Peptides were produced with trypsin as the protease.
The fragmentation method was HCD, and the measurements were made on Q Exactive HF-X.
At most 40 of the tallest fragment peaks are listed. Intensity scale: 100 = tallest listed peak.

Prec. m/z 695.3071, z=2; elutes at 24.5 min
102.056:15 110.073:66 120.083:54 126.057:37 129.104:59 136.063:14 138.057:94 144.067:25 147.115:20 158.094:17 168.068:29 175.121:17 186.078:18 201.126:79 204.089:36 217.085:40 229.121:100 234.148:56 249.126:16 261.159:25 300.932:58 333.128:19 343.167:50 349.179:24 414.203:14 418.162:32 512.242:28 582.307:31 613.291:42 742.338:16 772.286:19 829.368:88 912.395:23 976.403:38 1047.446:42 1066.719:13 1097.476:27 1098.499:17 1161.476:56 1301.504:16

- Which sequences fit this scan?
  VENAM[Oxidation]SETYDSK
P(correct): 0.99
Lower-ranked matches: none in contention

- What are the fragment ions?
  immonium E (102.056) | y1-H2O+ (129.104) | y1+ (147.115) | a2+ (201.126) | SE internal (217.085) | b2+ (229.121) | y2+ (234.148) | NAM[Oxidation] internal (333.128) | b3+ (343.167) | y3+ (349.179) | b4+ (414.203) | y4+ (512.242) | y5+ (613.291) | y6+ (742.338) | y7+ (829.368) | y8+ (976.403) | y9+ (1047.446) | y10+ (1161.476)